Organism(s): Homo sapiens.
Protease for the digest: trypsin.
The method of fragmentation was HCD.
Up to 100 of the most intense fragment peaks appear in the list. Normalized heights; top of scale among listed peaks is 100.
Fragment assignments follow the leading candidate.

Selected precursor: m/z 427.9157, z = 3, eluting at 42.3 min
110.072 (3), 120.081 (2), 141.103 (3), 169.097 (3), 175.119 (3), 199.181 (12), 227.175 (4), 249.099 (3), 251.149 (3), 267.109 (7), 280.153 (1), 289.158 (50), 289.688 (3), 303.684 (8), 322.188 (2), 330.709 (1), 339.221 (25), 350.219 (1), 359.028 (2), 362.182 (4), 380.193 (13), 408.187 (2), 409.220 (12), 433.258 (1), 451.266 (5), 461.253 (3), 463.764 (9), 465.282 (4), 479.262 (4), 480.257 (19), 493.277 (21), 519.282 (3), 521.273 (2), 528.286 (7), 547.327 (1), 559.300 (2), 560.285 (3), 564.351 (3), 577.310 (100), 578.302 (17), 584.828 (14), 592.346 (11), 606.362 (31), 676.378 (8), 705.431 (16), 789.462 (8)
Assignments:
| m/z | ion |
|---|---|
| 110.07 | Imm-H |
| 120.08 | Imm-F |
| 141.10 | PA-CO internal |
| 169.10 | PA internal |
| 175.12 | y1+ |
| 199.18 | a2+ |
| 227.18 | b2+ |
| 251.15 | HL internal |
| 267.11 | Q[Deamidated]H internal |
| 280.15 | y5-H2O++ |
| 289.16 | y5++ |
| 303.68 | b5++ |
| 322.19 | y2+ |
| 350.22 | HLV internal |
| 380.19 | IQ[Deamidated]H internal |
| 409.22 | y3+ |
| 463.76 | y8++ |
| 465.28 | a4+ |
| 479.26 | Q[Deamidated]HLV internal |
| 480.26 | y4+ |
| 493.28 | b4+ |
| 519.28 | y9-H2O++ |
| 528.29 | y9++ |
| 559.30 | y5-H2O+ |
| 560.29 | y5-NH3+ |
| 577.31 | y5+ |
| 584.83 | y10++ |
| 606.36 | b5+ |
| 676.38 | y6+ |
| 705.43 | b6+ |
| 789.46 | y7+ |
Sequences that fit: {"IIQ[Deamidated]HLVPASFR": "99%"}
Mods: deamidation on Q3
Chemical formula: C60H96N16O15
Calculated monoisotopic mass: 1280.7241 Da
Explained intensity: 82%
Organism: Homo sapiens
Observed mass: 1280.725 Da
Order not shown by the fragments: none